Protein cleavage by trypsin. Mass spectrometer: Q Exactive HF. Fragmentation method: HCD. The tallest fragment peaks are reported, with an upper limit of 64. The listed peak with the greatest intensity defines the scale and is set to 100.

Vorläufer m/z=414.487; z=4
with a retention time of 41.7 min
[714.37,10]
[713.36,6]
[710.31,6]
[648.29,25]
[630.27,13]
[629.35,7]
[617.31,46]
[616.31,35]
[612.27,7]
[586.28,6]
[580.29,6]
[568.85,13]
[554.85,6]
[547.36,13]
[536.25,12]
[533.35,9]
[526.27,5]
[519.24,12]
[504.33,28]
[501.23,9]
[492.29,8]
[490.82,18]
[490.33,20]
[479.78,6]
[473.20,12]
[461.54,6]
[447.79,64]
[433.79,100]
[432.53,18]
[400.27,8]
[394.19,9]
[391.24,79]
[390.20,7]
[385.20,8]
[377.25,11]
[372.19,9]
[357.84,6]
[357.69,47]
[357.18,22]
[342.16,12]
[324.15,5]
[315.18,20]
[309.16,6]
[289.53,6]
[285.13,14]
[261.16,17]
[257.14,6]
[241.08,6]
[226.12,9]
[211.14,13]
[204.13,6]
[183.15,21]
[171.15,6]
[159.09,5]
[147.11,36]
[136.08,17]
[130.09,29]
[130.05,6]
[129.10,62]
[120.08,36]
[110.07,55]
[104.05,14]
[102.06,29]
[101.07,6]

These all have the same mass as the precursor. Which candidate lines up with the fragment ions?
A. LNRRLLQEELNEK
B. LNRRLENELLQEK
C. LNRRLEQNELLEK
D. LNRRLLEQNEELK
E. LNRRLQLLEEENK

E. For the b and y ions, the match counts are 3 for A, 1 for B, 1 for C, 1 for D and 9 for E.

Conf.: very high, 99%
Interpreted peaks:
mz,ion
391.24,b6++
447.79,b7++
129.10,y1-H2O
147.11,y1
102.06,imm. E
130.09,y1-NH3
504.33,b8++
648.29,y5
261.16,y2
568.85,b9++
630.27,y5-H2O
519.24,y4
372.19,y3-H2O
501.23,y4-H2O
390.20,y3
101.07,imm. Q